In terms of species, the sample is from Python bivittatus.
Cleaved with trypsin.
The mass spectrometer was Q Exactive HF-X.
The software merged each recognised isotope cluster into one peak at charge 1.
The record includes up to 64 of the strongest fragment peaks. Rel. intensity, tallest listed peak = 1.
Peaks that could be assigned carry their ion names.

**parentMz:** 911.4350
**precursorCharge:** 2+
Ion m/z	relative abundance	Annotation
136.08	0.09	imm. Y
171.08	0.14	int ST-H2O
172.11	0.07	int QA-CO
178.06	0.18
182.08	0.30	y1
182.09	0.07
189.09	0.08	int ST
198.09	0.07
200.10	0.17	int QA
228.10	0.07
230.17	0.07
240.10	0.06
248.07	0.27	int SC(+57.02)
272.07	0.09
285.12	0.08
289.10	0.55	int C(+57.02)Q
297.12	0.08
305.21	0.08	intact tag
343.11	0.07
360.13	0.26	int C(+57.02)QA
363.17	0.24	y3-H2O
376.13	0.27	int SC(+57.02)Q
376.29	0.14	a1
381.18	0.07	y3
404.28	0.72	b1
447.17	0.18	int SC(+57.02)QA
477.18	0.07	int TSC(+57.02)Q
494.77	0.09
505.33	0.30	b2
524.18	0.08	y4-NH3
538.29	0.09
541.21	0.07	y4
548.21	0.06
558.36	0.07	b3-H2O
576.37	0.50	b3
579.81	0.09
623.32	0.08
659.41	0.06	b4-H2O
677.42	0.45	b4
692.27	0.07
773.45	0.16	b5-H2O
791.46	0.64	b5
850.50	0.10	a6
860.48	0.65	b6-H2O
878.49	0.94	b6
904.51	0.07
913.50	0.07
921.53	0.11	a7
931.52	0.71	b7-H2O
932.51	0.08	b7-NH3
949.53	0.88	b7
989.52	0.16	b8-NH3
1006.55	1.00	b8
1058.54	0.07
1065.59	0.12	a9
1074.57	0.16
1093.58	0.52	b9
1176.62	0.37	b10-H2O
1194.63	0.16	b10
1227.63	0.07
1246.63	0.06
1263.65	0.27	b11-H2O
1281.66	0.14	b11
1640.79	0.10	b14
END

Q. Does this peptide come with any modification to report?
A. Yes. On the peptide: a TMTpro tag on the N-terminus and carbamidomethylation on C12.

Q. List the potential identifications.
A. (+304.21)-VTATNSAGSTSC(+57.02)QAY
P(correct): 99%

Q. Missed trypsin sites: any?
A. There are none.

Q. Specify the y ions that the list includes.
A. y1, y3 and y4.

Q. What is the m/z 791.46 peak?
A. m/z 791.46, ion b5, the first 5 residues (VTATN), charge 1+.

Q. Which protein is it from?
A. Titin (TTN, A0A9F5I8Y1), residues 31162 to 31176.